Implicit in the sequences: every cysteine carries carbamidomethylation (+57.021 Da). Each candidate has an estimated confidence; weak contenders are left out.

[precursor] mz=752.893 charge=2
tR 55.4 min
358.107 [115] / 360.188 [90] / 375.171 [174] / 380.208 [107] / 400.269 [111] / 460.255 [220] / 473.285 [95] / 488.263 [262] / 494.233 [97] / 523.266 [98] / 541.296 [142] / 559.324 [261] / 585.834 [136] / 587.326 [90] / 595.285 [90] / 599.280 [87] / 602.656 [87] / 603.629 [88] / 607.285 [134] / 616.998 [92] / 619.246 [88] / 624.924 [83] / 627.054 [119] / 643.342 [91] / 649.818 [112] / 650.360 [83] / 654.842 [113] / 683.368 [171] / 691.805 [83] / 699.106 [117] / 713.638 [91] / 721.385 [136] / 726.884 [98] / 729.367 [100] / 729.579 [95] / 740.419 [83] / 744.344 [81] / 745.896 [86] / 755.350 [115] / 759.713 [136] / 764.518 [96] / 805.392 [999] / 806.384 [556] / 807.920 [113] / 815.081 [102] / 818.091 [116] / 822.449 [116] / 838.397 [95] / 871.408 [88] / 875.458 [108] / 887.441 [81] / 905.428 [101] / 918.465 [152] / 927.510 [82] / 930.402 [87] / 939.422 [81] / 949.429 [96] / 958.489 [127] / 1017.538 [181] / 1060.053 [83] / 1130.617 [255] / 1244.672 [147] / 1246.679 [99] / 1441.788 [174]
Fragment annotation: {"b(3)": 375.171, "b(4)": 488.263, "y(4)": 494.233, "b(5)": 587.326, "b(6)-NH3": 683.368, "y(7)": 805.392, "y(8)": 918.465, "y(9)": 1017.538, "y(10)": 1130.617, "y(11)": 1244.672}
ID: M[Oxidation]INIVLPVDFGDR 0.99
Modified residues: oxidation on M1
Elemental formula: C67H109N17O20S
Share of listed intensity explained: 29%
Bonds covered: 6 of 12
From protein: Universal stress protein (D1631_06510, A0A3M7L8Y3)
Neutral mass: 1503.771 Da
Residues whose order the peaks leave open: M1-I2, P7-D9, F10-R13

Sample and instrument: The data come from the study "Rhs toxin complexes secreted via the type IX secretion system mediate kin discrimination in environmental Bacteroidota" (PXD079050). Taxon: Chryseobacterium nematophagum. Recorded for this sample: material: culture supernatant (secreted proteins); time: overnight culture; extract: TCA precipitation. For digestion, trypsin was used. Which instrument? timsTOF HT.